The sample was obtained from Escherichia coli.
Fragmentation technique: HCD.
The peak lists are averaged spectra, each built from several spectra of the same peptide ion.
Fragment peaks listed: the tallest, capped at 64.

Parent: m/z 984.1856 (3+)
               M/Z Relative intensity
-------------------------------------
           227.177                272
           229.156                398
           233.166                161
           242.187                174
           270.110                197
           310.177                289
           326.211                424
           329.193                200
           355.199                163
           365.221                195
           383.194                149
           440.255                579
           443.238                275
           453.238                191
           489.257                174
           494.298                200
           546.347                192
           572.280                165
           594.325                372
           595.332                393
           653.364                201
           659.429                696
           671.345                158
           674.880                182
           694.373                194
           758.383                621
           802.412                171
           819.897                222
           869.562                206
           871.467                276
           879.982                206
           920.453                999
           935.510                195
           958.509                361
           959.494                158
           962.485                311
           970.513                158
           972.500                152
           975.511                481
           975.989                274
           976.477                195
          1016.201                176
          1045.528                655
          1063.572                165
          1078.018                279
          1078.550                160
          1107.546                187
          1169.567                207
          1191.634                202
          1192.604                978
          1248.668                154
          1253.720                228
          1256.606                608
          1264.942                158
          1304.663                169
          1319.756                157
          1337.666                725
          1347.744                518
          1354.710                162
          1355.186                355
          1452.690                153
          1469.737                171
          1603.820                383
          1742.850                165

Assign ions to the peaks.
329.193 is y3 +PGR | 443.238 is y4 +N | 572.280 is y5 +E | 671.345 is y6 +V | 758.383 is y7 +S | 871.467 is y8 +I | 958.509 is y9 +S | 1045.528 is y10 +S | 1192.604 is y11 +F | 1603.820 is y15 | 802.412 is y15^2 | 1304.663 is y23^2 | 1355.186 is y24^2 +T | 242.187 is b2 +IK | 1248.668 is b10 | 1347.744 is b11 +V | 879.982 is b15^2 | 326.211 is b3-NH3 | 1319.756 is a11

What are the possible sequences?
IKTFDNRPLYVPNSLFSSISVENPGR
ID confidence: 99%
Next best: -